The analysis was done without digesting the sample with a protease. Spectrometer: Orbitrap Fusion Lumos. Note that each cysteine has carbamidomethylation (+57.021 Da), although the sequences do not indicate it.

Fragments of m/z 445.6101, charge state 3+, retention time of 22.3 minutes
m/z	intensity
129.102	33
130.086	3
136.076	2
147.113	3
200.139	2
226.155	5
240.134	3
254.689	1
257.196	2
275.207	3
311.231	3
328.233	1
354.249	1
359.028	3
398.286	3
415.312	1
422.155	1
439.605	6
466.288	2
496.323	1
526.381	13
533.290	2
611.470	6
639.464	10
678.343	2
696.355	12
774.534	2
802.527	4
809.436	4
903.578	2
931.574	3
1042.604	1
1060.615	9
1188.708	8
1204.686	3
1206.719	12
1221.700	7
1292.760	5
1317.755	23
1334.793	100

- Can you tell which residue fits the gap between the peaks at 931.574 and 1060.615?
  For a gap of 129.041, the match is glutamate (E), with residue mass 129.043.

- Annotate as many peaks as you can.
  m/z 129.102: y1-H2O
m/z 130.086: y1-NH3
m/z 136.076: Imm-Y
m/z 147.113: y1
m/z 254.689: b4-H2O++
m/z 257.196: y2-H2O
m/z 275.207: y2
m/z 311.231: b5-H2O++
m/z 398.286: b3
m/z 422.155: YEE internal
m/z 439.605: precursor-H2O+++
m/z 466.288: b7++
m/z 526.381: b4
m/z 533.290: y4
m/z 611.470: a5
m/z 639.464: b5
m/z 678.343: y5-H2O
m/z 696.355: y5
m/z 774.534: a6
m/z 802.527: b6
m/z 809.436: y6
m/z 903.578: a7
m/z 931.574: b7
m/z 1042.604: b8-H2O
m/z 1060.615: b8
m/z 1188.708: b9

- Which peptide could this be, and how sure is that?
  RIKKIYEEKK
Confidence: almost certain